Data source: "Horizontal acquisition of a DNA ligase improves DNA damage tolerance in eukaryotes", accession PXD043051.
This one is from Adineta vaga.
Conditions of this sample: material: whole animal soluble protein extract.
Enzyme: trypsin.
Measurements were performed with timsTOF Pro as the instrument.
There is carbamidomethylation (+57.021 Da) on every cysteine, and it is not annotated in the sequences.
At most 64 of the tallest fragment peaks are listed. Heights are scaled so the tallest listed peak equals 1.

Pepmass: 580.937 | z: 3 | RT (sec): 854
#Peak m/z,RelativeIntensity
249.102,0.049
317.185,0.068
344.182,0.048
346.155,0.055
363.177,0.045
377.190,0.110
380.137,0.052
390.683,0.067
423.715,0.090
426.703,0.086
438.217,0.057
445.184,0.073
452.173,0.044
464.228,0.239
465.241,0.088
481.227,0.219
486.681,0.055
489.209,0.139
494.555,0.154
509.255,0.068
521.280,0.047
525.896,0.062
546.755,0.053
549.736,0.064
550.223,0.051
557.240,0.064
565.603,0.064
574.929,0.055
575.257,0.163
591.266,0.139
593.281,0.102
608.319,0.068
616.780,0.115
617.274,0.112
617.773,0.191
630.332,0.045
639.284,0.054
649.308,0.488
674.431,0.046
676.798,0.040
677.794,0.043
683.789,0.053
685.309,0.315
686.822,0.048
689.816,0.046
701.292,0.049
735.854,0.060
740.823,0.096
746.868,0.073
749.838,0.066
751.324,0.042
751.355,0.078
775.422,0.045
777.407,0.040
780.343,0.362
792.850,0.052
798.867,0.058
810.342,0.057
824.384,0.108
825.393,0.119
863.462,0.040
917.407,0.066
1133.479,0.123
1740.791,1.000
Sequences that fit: {"SGVQHVSEHMGQTMGR": "almost certain, 99%"}
Molecular formula: C69H113N25O24S2
Monoisotopic mass: 1739.7832 Da
Matched intensity: 57%
Order not shown by the fragments: S1-G2, V3-Q4, S7-E8, M14-R16
Annotated peaks:
ion	m/z
y3-NH3	346.155
y3	363.177
y7++	390.683
y4	464.228
b9++	481.227
b5	509.255
b10++	546.755
precursor-H2O+++	574.929
b11++	575.257
b6	608.319
y11++	616.780
b12++	639.284
y6	649.308
y12-NH3++	676.798
y12++	685.309
b13++	689.816
y13-NH3++	740.823
y7	780.343
y14++	798.867
b8	824.384
y8	917.407
y10	1133.479
precursor	1740.791